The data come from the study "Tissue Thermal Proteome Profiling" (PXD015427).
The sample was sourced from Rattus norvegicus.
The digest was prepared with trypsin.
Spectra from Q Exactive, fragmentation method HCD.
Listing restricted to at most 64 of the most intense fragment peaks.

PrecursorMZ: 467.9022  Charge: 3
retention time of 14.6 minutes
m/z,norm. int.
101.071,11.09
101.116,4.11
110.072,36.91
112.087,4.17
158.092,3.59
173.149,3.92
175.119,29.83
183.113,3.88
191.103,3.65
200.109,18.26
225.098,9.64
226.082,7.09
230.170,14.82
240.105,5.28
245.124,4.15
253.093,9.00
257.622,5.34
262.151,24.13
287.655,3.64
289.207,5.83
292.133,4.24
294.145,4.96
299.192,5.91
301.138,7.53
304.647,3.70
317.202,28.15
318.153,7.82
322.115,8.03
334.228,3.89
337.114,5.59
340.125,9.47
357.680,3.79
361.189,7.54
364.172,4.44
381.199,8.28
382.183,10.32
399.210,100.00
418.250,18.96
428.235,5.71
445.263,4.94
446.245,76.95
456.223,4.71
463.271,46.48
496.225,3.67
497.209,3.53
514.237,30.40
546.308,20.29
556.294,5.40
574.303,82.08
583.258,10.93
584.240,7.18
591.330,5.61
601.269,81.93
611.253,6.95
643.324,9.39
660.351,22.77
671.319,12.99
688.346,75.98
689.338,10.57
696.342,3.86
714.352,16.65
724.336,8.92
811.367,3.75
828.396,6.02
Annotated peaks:
| m/z | ion |
|---|---|
| 175.119 | y1 |
| 262.151 | y2 |
| 399.210 | y3 |
| 200.109 | y3^2 |
| 514.237 | y4 |
| 257.622 | y4^2 |
| 601.269 | y5 |
| 301.138 | y5^2 |
| 714.352 | y6 |
| 357.680 | y6^2 |
| 828.396 | y7 |
| 317.202 | b1 |
| 446.245 | b2 |
| 574.303 | b3 |
| 688.346 | b4 |
| 158.092 | y1-NH3 |
| 245.124 | y2-NH3 |
| 381.199 | y3-H2O |
| 382.183 | y3-NH3 |
| 191.103 | y3-H2O^2 |
| 496.225 | y4-H2O |
| 497.209 | y4-NH3 |
| 583.258 | y5-H2O |
| 584.240 | y5-NH3 |
| 292.133 | y5-H2O^2 |
| 696.342 | y6-H2O |
| 811.367 | y7-NH3 |
| 428.235 | b2-H2O |
| 556.294 | b3-H2O |
| 671.319 | b4-NH3 |
| 289.207 | a1 |
| 418.250 | a2 |
| 546.308 | a3 |
| 660.351 | a4 |
| 225.098 | internal HS |
| 253.093 | internal DH |
| 322.115 | internal SDH-H2O |
| 340.125 | internal SDH |
| 101.071 | imm. Q |
| 110.072 | imm. H |
| 112.087 | imm. R-NH3 |
| 230.170 | whole tag |
Best candidate: [+229.1629]-SEQNLSDHSR
Assignment confidence: 99%
Mods: a TMT 6/10/11-plex tag on the N-terminus | Precursor mass error: +0.0 ppm | Share of listed intensity explained: 83% | Bond coverage: 9 of 9 | Observed mass: 1400.685 Da | Order taken from the database: none